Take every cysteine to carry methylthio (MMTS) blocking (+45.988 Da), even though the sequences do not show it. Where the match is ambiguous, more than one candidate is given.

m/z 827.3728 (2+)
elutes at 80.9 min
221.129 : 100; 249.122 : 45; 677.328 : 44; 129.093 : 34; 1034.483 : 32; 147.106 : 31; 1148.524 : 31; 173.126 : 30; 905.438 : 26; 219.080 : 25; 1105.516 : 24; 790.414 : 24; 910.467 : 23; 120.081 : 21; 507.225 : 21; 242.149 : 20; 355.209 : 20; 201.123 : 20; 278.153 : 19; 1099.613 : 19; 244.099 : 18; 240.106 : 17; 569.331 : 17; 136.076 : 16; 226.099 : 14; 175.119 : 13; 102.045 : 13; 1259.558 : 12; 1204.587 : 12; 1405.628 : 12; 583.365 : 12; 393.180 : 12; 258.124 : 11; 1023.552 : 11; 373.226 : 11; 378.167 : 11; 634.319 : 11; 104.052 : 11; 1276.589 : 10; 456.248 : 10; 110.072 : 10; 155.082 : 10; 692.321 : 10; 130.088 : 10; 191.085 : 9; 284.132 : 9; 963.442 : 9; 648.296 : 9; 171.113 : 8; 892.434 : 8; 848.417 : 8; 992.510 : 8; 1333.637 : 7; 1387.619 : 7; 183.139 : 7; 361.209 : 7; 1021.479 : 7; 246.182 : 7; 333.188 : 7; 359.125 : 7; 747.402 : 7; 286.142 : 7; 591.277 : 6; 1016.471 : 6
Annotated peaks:
278.15  y2
393.18  y3
507.23  y4
677.33  y6
790.41  y7
905.44  y8
1034.48  y9
1148.52  y10
1276.59  y11
1405.63  y12
249.12  b2
378.17  b3
130.09  y1-NH3
1016.47  y9-H2O
1259.56  y11-NH3
1387.62  y12-H2O
221.13  a2
171.11  LG internal
286.14  DLG internal
104.05  immonium M
120.08  immonium F
Peptide call: TFEQNEDLGLNDMK (confident)
Mods: none; Elemental formula: C69H108N18O27S; Intensity explained: 44%; Neutral mass: 1652.731 Da

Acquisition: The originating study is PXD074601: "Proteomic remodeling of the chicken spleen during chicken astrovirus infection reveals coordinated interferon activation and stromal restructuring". Sampled organism(s): Gallus gallus. The digest was prepared with trypsin. Data acquired on Q Exactive.